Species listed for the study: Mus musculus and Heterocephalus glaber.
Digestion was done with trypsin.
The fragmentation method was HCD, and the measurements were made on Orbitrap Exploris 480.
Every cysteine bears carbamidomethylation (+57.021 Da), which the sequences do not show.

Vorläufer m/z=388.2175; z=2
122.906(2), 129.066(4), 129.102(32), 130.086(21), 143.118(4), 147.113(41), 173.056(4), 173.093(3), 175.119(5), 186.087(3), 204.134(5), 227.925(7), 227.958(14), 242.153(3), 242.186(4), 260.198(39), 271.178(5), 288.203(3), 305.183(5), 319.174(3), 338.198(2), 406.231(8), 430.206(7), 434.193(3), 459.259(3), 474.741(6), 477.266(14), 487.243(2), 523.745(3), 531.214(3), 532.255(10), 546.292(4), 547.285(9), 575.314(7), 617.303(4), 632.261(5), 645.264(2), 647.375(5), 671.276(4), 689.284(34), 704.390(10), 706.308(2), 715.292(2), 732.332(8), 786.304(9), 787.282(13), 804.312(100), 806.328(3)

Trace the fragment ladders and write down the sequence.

The 2+ precursor at m/z 388.2175 corresponds to a neutral mass of 774.420 Da.

From the C-terminus, the y series, with water plus one proton (19.018) as its origin:
y1 147.113: +128.095 = K
y2 204.134: +57.021 = G
y3 305.183: +101.049 = T
y4 406.231: +101.048 = T
y5 477.266: +71.035 = A
y7 647.375: +170.109 = a gap, perhaps A + V, or G + L/I
y8 704.390: +57.015 = G
The gap from the last y ion to the whole peptide (MH+) is 71.04, which corresponds to A

Here is the b series, read from the N-terminus and starting from a proton (1.007):
b 129.066: +128.059 = a gap, perhaps Q, or A + G
b 186.087: +57.021 = G

Given the precursor mass, the b ion at 186.087 and the y ion at 477.266 break bonds that are 113.08 apart: L/I

Peptide matched to the spectrum: AGGLATTGK, computed mass 774.424 Da. The ladders do not distinguish L from I.

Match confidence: 0.90
Explained peaks: y1+ 147.113 | y2+ 204.134 | y3+ 305.183 | y4+ 406.231 | y5+ 477.266 | y7+ 647.375 | y8+ 704.390 | b2+ 129.066 | b3+ 186.087 | y1-H2O+ 129.102 | y1-NH3+ 130.086 | y5-H2O+ 459.259